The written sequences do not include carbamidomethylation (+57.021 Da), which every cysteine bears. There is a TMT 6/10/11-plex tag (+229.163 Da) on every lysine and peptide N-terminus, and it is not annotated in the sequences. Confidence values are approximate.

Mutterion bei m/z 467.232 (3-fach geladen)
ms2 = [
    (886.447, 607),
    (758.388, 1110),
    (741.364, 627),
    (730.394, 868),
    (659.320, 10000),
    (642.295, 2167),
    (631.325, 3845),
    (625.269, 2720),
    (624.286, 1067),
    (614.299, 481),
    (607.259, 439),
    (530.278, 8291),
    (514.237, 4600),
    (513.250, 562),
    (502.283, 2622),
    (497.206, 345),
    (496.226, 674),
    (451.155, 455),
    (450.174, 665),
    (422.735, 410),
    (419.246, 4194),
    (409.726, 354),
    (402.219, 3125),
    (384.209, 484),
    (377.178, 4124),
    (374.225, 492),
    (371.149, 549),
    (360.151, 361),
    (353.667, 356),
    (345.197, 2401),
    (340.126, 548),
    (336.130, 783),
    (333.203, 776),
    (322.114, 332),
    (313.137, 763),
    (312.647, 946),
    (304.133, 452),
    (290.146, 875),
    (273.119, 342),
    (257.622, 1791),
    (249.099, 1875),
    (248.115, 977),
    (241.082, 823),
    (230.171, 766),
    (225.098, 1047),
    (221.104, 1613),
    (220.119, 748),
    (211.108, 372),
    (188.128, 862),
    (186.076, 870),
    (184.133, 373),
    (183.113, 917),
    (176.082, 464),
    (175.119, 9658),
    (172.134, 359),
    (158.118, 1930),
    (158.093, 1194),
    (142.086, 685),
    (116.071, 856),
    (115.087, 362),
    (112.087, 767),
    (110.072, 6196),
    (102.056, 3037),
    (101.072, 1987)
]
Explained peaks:
- immonium Q, 101.072
- immonium E, 102.056
- immonium H, 110.072
- immonium R-NH3, 112.087
- y1-NH3, 158.093
- y1, 175.119
- int. HS, 225.098
- intact tag, 230.171
- y4(2+), 257.622
- y2-NH3, 273.119
- y2, 290.146
- y5-H2O(2+), 312.647
- y5-NH3(2+), 313.137
- int. HSD-H2O, 322.114
- int. HSD, 340.126
- b1, 345.197
- y3-NH3, 360.151
- a2, 374.225
- y3, 377.178
- b2-H2O, 384.209
- b2, 402.219
- y4-H2O, 496.226
- y4-NH3, 497.206
- a3, 502.283
- b3-NH3, 513.250
- y4, 514.237
- b3, 530.278
- y5-H2O, 624.286
- y5-NH3, 625.269
- a4, 631.325
- y5, 642.295
- b4, 659.320
- a5, 730.394
- y6, 741.364
- b5, 758.388
- b6, 886.447
Match: DGQEVQHSDR
Est. probability: 99%
Formula: C53[13C]4H91N18[15N]O22
Monoisotopic mass: 1398.6691 Da
Intensity explained: 77%
Bond coverage: 9 of 9
From protein: Titin (Ttn, A2ASS6)
Position in protein: 2397-2406
Neutral mass: 1398.674 Da
Order taken from the database: none

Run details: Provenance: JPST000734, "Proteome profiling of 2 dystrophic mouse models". The sample derives from Mus musculus. Recorded for this sample: strain: C57BL/6 background; material: tibialis anterior muscle; health: mixed: healthy and Duchenne muscular dystrophy models; multiplexed genotypes: wild type, mdx, mdx52 (3 mice each); fraction: IEF fraction 39. Protease: trypsin. The fragmentation method was HCD, and the measurements were made on Q Exactive.